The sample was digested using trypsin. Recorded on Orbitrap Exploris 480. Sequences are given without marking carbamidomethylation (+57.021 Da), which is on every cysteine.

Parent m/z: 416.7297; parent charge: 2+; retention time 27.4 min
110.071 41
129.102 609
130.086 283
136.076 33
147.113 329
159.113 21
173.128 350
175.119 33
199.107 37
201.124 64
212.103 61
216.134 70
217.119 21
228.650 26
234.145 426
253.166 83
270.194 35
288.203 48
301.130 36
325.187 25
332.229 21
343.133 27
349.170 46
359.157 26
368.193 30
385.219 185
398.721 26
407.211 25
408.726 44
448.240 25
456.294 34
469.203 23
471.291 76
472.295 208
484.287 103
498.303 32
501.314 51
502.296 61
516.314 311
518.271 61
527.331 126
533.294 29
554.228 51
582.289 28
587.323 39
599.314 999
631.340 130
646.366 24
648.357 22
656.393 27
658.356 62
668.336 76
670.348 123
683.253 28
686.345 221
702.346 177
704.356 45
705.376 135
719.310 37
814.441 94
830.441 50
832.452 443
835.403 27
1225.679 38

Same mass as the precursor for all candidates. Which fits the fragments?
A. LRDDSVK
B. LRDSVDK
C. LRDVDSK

C fits best. Ion matches (b and y): 5 for A, 5 for B and 9 for C.

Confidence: 0.99
Ions assigned:
ion	m/z
y1-H2O	129.10
y1-NH3	130.09
y1	147.11
y2-H2O	216.13
y2-NH3	217.12
y2	234.15
b2-NH3	253.17
b2	270.19
y3	349.17
b3-NH3	368.19
b3	385.22
y4	448.24
a4	456.29
b4	484.29
b5-NH3	582.29
b5	599.31
a6	658.36
b6-H2O	668.34
b6	686.35
y6-NH3	702.35
prec	832.45